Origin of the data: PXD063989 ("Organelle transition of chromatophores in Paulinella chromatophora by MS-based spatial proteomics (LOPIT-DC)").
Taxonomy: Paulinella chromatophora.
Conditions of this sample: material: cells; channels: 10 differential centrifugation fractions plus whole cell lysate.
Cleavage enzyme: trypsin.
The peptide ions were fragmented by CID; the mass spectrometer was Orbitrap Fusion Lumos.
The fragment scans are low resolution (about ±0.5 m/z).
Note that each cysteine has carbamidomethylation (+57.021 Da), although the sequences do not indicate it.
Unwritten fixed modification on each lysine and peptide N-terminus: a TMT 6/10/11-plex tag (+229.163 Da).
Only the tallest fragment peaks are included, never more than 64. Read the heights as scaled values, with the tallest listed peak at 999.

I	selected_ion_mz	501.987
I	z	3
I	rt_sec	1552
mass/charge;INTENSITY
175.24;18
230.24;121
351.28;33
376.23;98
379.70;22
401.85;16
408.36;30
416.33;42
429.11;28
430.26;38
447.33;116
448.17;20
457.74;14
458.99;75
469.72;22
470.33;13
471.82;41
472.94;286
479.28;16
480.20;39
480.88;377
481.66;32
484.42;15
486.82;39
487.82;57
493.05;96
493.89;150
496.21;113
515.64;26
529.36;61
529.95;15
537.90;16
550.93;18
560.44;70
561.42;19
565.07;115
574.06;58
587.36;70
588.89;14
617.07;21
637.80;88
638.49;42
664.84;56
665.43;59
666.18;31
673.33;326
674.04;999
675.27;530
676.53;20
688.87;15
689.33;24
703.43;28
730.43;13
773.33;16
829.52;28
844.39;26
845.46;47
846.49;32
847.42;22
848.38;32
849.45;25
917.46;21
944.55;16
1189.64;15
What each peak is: y1 +K = 376.23, y2 +A = 447.33, y3 +I = 560.44, y4 +L = 673.33, y6 +AT = 845.46, y10²⁺ = 587.36, b3²⁺ +TGA = 230.24, b6 +SIA = 730.43, b7²⁺ +T = 416.33, b8 +L = 944.55, b8²⁺ = 472.94, b10²⁺ +IA = 565.07, y2-NH3 = 430.26, p-H2O³⁺ = 496.21, y2 M+1 = 448.17, y3 M+1 = 561.42, y6 M+1 = 846.49
Likeliest peptide: TGASIATLIAK, 0.99
Mods: only the fixed ones
Elemental formula: C62[13C]8H124N14[15N]2O19
Calculated monoisotopic mass: 1502.9438 Da
Explained intensity: 31%
Cleavages seen: 8 of 10
Termini: one end was not made by the enzyme
Order not shown by the fragments: G2-A3, S4-I5